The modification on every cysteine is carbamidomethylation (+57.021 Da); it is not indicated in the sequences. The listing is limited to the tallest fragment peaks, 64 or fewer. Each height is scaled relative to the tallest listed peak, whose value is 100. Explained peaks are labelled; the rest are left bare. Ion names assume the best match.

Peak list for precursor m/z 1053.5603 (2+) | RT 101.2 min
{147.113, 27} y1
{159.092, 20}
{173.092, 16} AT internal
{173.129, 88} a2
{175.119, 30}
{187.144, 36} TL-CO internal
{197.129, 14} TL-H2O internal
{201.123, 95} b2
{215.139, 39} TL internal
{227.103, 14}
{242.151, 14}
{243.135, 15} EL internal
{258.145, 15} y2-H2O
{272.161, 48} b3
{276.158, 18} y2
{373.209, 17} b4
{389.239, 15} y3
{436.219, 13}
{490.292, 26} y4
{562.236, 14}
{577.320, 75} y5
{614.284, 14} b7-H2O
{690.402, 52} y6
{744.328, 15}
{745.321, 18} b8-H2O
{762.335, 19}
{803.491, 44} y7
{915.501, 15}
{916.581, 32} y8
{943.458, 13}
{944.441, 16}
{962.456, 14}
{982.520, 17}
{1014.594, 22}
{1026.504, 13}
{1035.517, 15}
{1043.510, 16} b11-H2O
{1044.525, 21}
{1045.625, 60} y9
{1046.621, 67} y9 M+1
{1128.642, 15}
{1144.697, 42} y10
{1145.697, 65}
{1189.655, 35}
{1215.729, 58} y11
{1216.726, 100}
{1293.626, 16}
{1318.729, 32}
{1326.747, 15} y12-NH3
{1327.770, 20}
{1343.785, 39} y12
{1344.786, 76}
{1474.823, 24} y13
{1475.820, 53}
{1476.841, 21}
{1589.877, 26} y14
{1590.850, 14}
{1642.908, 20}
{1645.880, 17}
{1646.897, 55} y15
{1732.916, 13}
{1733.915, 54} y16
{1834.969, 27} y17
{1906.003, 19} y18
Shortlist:
#1 TVATSGN(deam)MQAVELLLSTLEK 85%
#2 TVATSGNMQ(deam)AVELLLSTLEK 15%
Calculated monoisotopic mass: 2105.0926 Da; Precursor mass error: +6.4 ppm; Bond coverage: 18 of 19; Organism: Homo sapiens; Measured neutral mass: 2105.106 Da; Order taken from the database: T1-V2

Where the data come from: The sample derives from Homo sapiens. Proteins were subjected to digestion with trypsin. Fragment spectra were generated by HCD and measured on Q Exactive HF.